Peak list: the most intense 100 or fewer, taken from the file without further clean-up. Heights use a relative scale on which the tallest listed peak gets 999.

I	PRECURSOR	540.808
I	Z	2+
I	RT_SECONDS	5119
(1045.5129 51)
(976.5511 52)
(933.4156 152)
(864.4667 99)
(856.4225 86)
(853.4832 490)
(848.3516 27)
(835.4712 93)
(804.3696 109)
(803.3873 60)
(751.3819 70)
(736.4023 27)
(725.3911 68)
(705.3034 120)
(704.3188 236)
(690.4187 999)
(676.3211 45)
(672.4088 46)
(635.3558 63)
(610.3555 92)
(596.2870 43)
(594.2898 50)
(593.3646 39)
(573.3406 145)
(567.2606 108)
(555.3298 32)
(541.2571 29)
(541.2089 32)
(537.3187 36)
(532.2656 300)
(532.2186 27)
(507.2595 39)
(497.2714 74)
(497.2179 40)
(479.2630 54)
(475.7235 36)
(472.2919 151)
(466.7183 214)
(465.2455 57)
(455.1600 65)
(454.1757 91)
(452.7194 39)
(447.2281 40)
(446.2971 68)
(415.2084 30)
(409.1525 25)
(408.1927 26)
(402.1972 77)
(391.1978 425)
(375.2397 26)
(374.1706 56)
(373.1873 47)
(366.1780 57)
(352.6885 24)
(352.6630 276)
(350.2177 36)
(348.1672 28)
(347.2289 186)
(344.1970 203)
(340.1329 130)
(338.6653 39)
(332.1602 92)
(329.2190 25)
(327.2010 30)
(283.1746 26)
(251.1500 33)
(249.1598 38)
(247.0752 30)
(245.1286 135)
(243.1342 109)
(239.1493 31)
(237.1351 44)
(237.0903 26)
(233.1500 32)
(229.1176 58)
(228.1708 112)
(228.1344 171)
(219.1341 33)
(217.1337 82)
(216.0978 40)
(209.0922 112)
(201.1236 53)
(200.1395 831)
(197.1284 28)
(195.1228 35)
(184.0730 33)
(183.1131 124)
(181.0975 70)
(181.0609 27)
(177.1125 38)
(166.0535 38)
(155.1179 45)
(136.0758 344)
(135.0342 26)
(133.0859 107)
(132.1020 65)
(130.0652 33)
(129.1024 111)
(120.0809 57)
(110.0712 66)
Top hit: NLYPFVKTV
How sure: confident, 99%
Mods: none
Chemical formula: C53H81N11O13
Theoretical neutral mass: 1079.6015 Da
Explained intensity: 49%
Bond coverage: 6 of 8
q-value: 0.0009
Species: Homo sapiens
Observed mass: 1079.601 Da
Residues whose order the peaks leave open: N1-L2, T8-V9
Ion assignments:
immonium F 120.0809
immonium Y 136.0758
a2 200.1395
y2-18 201.1236
int. PF-28 217.1337
y2 219.1341
b2 228.1344
int. VK 228.1708
int. PF 245.1286
y3-18 329.2190
int. PFV 344.1970
y3 347.2289
b3-18 373.1873
b3-17 374.1706
int. FVK 375.2397
b3 391.1978
int. YPF 408.1927
y4 446.2971
int. PFVK 472.2919
int. YPFV 507.2595
int. PFVKT 573.3406
y5 593.3646
y6-18 672.4088
y6 690.4187
y7-18 835.4712
y7 853.4832

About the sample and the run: The sample was sourced from Homo sapiens. Frozen tumour tissue was homogenised and lysed in CHAPS. MHC I complexes were immunoprecipitated with W6/32, eluted with acid and peptides desalted on C18 stage tips. Runs used a nanoLC Aurora 25 cm C18 column with a 106 min gradient on an Orbitrap Ascend in DDA mode. Recorded for this sample: material: primary tumor tissue (rectum); clinical group: rectum adenocarcinoma; extract: HLA class I peptides (W6/32 immunoprecipitation). A protease was not used on the sample before the peptides were measured. Data acquired on Orbitrap Ascend.